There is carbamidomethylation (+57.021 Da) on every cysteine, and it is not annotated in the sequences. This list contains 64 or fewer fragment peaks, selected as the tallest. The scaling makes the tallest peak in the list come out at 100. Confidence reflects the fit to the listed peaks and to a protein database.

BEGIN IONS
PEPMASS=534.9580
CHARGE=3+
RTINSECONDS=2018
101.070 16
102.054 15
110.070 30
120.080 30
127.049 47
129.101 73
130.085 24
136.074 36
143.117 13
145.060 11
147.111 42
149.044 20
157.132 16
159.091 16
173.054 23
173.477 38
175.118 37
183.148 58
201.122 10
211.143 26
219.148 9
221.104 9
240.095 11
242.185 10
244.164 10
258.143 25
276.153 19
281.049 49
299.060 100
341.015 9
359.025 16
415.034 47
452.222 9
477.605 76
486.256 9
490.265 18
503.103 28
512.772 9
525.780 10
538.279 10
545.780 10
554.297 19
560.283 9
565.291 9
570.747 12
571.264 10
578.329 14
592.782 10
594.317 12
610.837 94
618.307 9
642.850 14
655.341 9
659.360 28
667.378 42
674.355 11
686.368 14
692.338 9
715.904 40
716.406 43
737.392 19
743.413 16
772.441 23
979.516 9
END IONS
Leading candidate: GDPIIQHRPALEEK - near certain, 99%
Modifications: none | Mass error: -0.2 ppm | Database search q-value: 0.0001 | Observed mass: 1601.852 Da | Order not fixed by the main ion series: G1-D2, H7-R8, P9-E12
Fragment ions: 101.07: Imm-Q; 102.05: Imm-E; 110.07: Imm-H; 129.10: y1-H2O+; 130.09: y1-NH3+; 145.06: a2+; 147.11: y1+; 173.05: b2+; 258.14: y2-H2O+; 276.15: y2+; 477.61: y12+++; 490.27: y8++; 545.78: y9-NH3++; 554.30: y9++; 610.84: y10++; 667.38: y11++; 686.37: y6+; 715.90: y12++; 716.41: y12++ M+1; 979.52: y8+

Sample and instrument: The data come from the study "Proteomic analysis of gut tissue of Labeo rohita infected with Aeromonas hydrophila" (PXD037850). The sample derives from Labeo rohita. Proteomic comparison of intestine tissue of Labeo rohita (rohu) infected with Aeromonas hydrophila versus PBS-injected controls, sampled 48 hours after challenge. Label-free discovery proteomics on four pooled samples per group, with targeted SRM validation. Protease used: trypsin. The instrument in this experiment was Orbitrap Fusion; ions were fragmented by HCD.